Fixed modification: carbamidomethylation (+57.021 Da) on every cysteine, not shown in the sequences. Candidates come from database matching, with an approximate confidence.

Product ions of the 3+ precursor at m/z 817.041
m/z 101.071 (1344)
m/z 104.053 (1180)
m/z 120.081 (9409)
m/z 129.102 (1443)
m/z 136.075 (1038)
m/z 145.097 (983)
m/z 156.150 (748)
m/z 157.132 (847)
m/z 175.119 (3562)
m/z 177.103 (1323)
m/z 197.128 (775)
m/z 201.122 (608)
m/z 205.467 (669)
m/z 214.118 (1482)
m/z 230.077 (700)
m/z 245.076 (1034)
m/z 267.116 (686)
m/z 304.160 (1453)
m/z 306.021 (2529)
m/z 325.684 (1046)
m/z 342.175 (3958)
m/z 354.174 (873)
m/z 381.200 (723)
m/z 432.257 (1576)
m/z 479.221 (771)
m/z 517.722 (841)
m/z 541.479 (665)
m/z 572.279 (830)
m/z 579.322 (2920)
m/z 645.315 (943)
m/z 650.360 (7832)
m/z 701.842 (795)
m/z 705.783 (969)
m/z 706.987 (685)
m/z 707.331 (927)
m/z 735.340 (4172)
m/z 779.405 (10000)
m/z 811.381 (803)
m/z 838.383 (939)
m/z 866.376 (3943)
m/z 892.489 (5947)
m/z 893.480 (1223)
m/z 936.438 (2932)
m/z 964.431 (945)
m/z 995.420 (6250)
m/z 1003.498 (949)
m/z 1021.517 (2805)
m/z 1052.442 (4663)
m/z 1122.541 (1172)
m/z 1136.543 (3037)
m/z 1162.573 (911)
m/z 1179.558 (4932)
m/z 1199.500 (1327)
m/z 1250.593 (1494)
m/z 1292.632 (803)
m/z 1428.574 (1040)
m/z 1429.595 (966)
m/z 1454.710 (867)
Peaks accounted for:
175.119 y1 +R
304.160 y2 +E
432.257 y3 +K
579.322 y4 +F
650.360 y5 +A
325.684 y5(2+)
779.405 y6 +E
892.489 y7 +L
1021.517 y8 +E
1136.543 y9 +D
1250.593 y10 +N
1454.710 y12 +GF
572.279 b5
735.340 b6 +Y
866.376 b7 +M
995.420 b8 +E
1052.442 b9 +G
1199.500 b10 +F
1428.574 b12 +ND
381.200 y6-H2O(2+)
517.722 b9-H2O(2+)
705.783 b12-H2O(2+)
145.097 a2
838.383 a7
230.077 internal ND
245.076 internal DE
101.071 imm Q
104.053 imm M
120.081 imm F
136.075 imm Y
Proposed peptide: TADRQYMEGFNDELEAFKER (very strong)
Matched intensity: 70%; Cleavages seen: 15 of 19; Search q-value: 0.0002

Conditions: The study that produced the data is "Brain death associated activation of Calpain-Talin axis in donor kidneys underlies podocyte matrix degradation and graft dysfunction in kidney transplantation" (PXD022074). This one is from Homo sapiens. Conditions of this sample: run type: fraction series; material: kidney cortex biopsy, pooled; fraction: gel slice 14. Peptides were generated by digestion with trypsin. Instrument = Q Exactive HF.